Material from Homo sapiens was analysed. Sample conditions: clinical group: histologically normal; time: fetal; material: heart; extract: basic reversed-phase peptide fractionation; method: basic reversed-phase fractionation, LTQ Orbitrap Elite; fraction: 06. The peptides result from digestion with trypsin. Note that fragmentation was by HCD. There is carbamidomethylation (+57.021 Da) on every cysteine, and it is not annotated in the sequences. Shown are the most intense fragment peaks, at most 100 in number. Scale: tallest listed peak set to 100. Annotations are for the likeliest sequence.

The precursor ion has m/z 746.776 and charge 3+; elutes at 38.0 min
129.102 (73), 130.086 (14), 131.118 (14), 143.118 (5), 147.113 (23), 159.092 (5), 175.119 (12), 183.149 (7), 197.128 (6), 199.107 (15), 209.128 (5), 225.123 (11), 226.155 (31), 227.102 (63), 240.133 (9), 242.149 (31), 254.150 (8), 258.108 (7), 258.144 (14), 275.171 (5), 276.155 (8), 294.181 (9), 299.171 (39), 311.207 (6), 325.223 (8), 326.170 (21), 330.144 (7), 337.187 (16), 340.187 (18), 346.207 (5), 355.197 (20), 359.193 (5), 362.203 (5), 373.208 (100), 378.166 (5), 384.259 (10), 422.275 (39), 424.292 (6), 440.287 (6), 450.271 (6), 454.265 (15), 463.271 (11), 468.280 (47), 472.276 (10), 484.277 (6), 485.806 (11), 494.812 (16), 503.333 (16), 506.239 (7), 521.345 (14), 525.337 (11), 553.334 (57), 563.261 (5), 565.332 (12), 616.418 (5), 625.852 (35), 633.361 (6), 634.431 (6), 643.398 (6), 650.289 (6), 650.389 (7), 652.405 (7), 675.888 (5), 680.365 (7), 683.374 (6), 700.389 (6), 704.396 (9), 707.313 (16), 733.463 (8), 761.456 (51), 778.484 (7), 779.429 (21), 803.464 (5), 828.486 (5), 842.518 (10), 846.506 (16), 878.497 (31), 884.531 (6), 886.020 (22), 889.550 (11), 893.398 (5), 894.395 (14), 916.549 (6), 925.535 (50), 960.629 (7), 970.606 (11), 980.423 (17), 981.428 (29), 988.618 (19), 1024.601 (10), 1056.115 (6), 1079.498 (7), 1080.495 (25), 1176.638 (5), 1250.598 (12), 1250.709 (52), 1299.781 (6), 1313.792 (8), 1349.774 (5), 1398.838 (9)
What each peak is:
  147.113 y1
  276.155 y2
  373.208 y3
  472.276 y4
  700.389 y6
  828.486 y7
  925.535 y8
  463.271 y8++
  1024.601 y9
  1250.709 y11
  625.852 y11++
  1349.774 y12
  886.020 y16++
  226.155 b2
  355.197 b3
  468.280 b4
  565.332 b5
  761.456 b7
  889.550 b8
  988.618 b9
  494.812 b9++
  1313.792 b12
  129.102 y1-H2O
  130.086 y1-NH3
  258.144 y2-H2O
  454.265 y4-H2O
  553.334 y5-H2O
  209.128 b2-NH3
  337.187 b3-H2O
  450.271 b4-H2O
  970.606 b9-H2O
  485.806 b9-H2O++
  440.287 a4
  733.463 a7
  960.629 a9
  197.128 int(PV)
  199.107 int(PE-CO)
  227.102 int(PE)
  294.181 int(PPV)
  325.223 int(PVK)
  326.170 int(VPE)
  340.187 int(PEL)
  422.275 int(PPVK)
  424.292 int(PVKV)
  521.345 int(PPVKV)
  633.361 int(PELPPV)
  650.389 int(PVKVPE)
  680.365 int(PEVPKE)
Likeliest peptide: KPELPPVKVPEVPKEVVPEK (prob. 0.99)
Calculated mass: 2237.3035 Da
Intensity explained: 65%
Organism: Homo sapiens
Order not fixed by the main ion series: K1-P2, P6-V7, P10-E11, E15-V16